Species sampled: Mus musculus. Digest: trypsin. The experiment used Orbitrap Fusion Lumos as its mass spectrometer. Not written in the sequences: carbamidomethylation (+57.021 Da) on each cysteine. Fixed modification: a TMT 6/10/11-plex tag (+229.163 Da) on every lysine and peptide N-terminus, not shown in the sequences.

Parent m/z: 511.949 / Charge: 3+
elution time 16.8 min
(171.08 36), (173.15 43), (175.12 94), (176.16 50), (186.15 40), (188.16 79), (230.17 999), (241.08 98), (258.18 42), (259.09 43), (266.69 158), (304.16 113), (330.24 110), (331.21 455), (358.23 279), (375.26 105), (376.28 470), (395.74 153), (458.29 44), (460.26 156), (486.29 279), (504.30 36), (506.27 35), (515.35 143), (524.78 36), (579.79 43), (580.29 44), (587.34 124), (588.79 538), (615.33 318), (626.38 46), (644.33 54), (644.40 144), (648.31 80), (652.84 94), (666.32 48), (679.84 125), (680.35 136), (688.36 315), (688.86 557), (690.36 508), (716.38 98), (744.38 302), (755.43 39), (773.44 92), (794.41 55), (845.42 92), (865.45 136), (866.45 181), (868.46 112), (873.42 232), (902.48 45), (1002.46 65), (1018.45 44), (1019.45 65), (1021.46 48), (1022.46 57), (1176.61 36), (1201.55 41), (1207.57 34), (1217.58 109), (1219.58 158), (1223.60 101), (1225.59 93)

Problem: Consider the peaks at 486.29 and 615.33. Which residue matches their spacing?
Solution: Gap 129.04: glutamate (E), residue mass 129.04.

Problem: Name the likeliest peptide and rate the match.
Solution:
* QQEEEERK (prob. 99%)

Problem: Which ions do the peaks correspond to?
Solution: tag ion 230.17, int(EE-H2O) 241.08, y2-NH3^2+ 258.18, int(EE) 259.09, y2^2+ 266.69, a1 330.24, y3^2+ 331.21, b1 358.23, y1 376.28, y4^2+ 395.74, a2 458.29, y5^2+ 460.26, b2 486.29, precursor-NH3^3+ 506.27, y2-NH3 515.35, y6^2+ 524.78, b7^2+ 579.79, y7-NH3^2+ 580.29, a3 587.34, b3 615.33, y3-NH3 644.40, a4 716.38, b4 744.38, y4-NH3 773.44, a5 845.42, b5 873.42, y5-NH3 902.48, b6 1002.46, y7 1176.61

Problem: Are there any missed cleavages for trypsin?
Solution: Missed cleavages: 1; C-terminal to R7.

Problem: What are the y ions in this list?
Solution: y1, y2, y3, y4, y5, y6 and y7.

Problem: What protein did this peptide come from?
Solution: Spectrin beta chain, non-erythrocytic 1 (Sptbn1, Q62261), residues 2090 to 2097.